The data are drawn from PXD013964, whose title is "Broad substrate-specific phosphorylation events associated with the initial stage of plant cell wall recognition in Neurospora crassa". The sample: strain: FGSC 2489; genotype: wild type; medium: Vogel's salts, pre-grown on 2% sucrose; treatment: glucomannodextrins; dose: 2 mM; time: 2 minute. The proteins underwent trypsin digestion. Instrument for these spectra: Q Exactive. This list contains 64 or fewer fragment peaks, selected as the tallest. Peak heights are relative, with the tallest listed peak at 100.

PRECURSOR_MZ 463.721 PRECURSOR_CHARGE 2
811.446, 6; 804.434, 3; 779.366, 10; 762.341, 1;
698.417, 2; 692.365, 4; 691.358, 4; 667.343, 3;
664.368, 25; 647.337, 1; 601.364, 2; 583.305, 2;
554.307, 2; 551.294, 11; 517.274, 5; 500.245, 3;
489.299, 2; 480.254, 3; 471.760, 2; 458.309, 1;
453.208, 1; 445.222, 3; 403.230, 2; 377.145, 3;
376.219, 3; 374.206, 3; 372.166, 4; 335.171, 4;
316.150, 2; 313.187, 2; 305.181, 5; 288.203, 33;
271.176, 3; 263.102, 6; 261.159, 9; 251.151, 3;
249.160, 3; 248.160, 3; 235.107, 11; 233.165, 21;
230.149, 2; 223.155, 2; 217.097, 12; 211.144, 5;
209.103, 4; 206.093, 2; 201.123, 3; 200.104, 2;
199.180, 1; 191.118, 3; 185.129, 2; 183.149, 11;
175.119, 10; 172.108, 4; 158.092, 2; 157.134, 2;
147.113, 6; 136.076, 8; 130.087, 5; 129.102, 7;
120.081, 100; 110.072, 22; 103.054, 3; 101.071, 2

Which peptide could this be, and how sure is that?
#1 FDFNDLR, 99%

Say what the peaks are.
120.08 (imm(F)); 288.20 (y2); 235.11 (a2); 175.12 (y1); 779.37 (y6); 263.10 (b2); 517.27 (y4); 377.15 (DFN internal); 271.18 (y2-NH3); 500.25 (y4-NH3); 158.09 (y1-NH3); 403.23 (y3); 762.34 (y6-NH3)

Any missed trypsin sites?
Count: 0.

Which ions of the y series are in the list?
y1, y2, y3, y4 and y6.